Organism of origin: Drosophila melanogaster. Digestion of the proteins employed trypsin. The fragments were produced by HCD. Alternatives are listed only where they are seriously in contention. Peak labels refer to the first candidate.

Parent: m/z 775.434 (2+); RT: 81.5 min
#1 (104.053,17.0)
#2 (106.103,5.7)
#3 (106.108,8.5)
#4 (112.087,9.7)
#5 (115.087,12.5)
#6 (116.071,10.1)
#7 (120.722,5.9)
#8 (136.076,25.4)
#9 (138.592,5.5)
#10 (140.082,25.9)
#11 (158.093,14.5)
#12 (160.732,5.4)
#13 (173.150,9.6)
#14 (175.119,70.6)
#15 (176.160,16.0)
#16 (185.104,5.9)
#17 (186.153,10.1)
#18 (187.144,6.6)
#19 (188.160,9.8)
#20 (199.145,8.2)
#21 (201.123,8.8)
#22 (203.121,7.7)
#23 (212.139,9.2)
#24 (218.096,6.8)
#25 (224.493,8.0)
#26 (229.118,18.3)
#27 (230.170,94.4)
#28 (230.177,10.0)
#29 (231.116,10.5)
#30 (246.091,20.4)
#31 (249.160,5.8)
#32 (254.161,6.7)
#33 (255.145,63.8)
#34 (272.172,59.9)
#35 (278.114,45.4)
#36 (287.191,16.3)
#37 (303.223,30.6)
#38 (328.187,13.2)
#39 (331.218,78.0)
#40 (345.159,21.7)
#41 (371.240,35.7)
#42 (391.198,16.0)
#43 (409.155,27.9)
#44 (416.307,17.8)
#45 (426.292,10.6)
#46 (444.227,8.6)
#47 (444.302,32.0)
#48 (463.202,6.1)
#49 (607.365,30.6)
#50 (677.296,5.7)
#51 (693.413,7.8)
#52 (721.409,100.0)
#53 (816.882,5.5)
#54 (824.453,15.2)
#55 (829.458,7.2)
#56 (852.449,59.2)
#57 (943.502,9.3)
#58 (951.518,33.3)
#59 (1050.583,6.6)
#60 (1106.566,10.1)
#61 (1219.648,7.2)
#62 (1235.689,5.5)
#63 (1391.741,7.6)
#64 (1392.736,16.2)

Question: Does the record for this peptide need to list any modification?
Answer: Yes, list a TMT 6/10/11-plex tag on the N-terminus.

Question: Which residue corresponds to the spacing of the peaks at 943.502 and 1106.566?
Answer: Gap: 163.064 | Match: tyrosine (Y) | Residue mass: 163.063

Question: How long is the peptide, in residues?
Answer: The peptide has 11 residues.

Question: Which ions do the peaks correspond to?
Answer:
104.053	imm. M
112.087	imm. R-NH3
136.076	imm. Y
158.093	y1-NH3
175.119	y1
199.145	internal VV
201.123	internal VE-CO
203.121	internal MV-CO
218.096	internal NM-CO
229.118	internal VE
230.170	intact tag
231.116	internal MV
246.091	internal NM
254.161	y2-H2O
255.145	y2-NH3
272.172	y2
278.114	internal YN
303.223	a1
328.187	internal VVE
331.218	b1
345.159	internal NMV
371.240	y3
391.198	internal IYN
409.155	internal YNM
416.307	a2
426.292	b2-H2O
444.227	internal NMVV
444.302	b2
607.365	b3
693.413	a4
721.409	b4
824.453	a5
829.458	y7
852.449	b5
943.502	y8
951.518	b6
1050.583	b7
1106.566	y9
1219.648	y10

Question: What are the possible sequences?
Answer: {"(+229.16)-TIYNMVVEVPR": "confident, 99%"}

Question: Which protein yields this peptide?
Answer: Inorganic pyrophosphatase (Nurf-38, O77460), residues 92 to 102 (shared; other genes: 2).

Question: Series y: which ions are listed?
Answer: y1, y2, y3, y7, y8, y9 and y10.